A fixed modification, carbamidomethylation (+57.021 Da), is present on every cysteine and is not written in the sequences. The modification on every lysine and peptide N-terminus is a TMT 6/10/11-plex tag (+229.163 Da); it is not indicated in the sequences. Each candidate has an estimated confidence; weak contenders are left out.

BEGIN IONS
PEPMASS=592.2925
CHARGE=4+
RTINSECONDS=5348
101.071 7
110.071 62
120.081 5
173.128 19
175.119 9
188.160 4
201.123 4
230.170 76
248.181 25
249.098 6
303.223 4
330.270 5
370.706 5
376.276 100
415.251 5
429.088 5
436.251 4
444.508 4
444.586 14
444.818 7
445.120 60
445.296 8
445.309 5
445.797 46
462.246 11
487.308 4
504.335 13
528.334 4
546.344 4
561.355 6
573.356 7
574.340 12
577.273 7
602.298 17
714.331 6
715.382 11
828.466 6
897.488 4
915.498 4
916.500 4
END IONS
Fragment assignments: 175.12 -> y1 +R; 462.25 -> y3 +WT; 577.27 -> y4 +D; 714.33 -> y5 +H; 101.07 -> imm(Q); 110.07 -> imm(H); 230.17 -> tag ion
Interpretation: SIQHTYHVDINDHDWTR, low
Neutral mass: 2365.141 Da

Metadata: The sample was sourced from Homo sapiens. Experimental condition: material: seminal plasma. Digestion protease: trypsin. Which instrument and fragmentation? LTQ Orbitrap Velos and HCD.